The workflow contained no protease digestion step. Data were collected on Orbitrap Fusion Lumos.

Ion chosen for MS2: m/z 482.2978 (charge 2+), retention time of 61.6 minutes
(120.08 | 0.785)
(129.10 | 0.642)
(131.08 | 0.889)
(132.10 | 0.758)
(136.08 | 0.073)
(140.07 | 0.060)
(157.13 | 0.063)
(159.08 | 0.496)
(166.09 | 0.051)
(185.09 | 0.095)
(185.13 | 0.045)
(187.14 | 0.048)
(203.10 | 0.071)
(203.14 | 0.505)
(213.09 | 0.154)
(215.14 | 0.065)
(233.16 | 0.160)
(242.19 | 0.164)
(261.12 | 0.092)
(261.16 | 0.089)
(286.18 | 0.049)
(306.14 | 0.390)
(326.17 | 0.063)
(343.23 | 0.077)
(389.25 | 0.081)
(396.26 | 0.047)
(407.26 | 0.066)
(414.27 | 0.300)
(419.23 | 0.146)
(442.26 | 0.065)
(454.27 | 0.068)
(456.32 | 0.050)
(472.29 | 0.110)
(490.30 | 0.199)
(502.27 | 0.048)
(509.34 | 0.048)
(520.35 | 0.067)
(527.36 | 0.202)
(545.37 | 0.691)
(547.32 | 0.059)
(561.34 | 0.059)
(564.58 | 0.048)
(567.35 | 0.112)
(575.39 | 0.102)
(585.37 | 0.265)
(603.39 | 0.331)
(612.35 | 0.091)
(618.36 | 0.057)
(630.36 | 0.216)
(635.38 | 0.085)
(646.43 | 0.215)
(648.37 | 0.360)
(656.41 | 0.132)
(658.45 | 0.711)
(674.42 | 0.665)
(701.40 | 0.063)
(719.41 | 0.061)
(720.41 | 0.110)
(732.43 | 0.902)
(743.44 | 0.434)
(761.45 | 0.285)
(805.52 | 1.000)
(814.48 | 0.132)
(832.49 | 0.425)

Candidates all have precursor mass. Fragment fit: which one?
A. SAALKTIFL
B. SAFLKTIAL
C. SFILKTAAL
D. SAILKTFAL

B, which is SAFLKTIAL. Per candidate, the matched b and y ions number 4 for A, 12 for B, 4 for C and 6 for D.

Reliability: very strong
Fragment assignments:
m/z 120.08: imm F
m/z 131.08: a2
m/z 132.10: y1
m/z 159.08: b2
m/z 185.13: y2-H2O
m/z 187.14: TI-CO internal
m/z 203.14: y2
m/z 215.14: TI internal
m/z 233.16: FL-CO internal
m/z 242.19: LK internal
m/z 261.16: FL internal
m/z 286.18: TIA internal
m/z 306.14: b3
m/z 343.23: LKT internal
m/z 389.25: FLK internal
m/z 414.27: KTIA internal
m/z 419.23: b4
m/z 456.32: LKTI internal
m/z 490.30: FLKT internal
m/z 527.36: y5-H2O
m/z 545.37: y5
m/z 547.32: b5
m/z 630.36: b6-H2O
m/z 648.37: b6
m/z 658.45: y6
m/z 743.44: b7-H2O
m/z 761.45: b7
m/z 805.52: y7
m/z 814.48: b8-H2O
m/z 832.49: b8